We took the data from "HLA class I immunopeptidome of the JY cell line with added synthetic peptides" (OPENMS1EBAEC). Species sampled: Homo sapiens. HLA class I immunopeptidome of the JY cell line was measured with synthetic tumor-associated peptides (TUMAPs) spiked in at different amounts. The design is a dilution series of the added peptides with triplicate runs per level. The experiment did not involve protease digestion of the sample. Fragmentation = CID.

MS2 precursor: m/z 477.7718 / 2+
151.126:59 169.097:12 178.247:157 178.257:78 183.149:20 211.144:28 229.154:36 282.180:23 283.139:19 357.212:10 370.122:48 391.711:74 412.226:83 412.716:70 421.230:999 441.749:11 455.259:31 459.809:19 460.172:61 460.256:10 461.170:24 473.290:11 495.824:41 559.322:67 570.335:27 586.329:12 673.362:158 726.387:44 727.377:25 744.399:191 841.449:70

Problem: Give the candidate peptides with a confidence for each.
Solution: IPANSSRPL, probability 99%

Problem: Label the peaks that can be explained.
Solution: PA internal 169.097; a2 183.149; b2 211.144; y2 229.154; b3 282.180; PAN internal 283.139; b8^2 412.226; y8-17^2 412.716; y8^2 421.230; y4-17 455.259; y5 559.322; y6 673.362; b7 726.387; y7-17 727.377; y7 744.399; y8 841.449